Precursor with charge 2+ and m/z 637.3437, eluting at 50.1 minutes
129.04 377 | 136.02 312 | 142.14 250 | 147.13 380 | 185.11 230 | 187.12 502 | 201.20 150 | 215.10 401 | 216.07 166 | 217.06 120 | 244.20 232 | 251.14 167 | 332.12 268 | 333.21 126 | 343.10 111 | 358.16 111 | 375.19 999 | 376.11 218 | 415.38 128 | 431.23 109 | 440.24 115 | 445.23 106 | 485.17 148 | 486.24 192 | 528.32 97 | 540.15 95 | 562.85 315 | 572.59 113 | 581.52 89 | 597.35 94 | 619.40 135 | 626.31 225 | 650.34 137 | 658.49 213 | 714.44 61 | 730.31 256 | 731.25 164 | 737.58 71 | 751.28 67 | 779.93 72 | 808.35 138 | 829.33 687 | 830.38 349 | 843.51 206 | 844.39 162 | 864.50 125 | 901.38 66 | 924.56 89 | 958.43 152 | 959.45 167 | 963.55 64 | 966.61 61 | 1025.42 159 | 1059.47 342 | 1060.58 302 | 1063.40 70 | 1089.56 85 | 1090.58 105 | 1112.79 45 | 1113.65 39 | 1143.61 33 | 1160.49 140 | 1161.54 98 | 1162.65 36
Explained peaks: y_1-H2O (129.04); y_1 (147.13); a_2 (187.12); b_2 (215.10); y_3-NH3 (358.16); y_3 (375.19); y_3 13C (376.11); b_4 (431.23); y_4-H2O (485.17); y_4-NH3 (486.24); y_6 (730.31); y_7 (843.51); y_8 (958.43); y_9 (1059.47); y_10-NH3 (1143.61); y_10 (1160.49); y_10 13C (1161.54)
Call: ITTDINLQPMK
Match confidence: 50%
Other possibilities: LTTDLNLQPMK - 50%
The sequence fits with Ile and with Leu.
Precursor neutral mass: 1272.673 Da

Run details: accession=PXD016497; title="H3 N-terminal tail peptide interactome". Source organism: Xenopus laevis. Sample conditions: material: egg extract; extract: biotinylated H3.3 N-terminal tail peptide pull-down, streptavidin beads. Digested with trypsin. Instrument = Orbitrap Fusion; fragmentation = HCD. Fragments were measured at unit resolution, so match them within 0.5 m/z.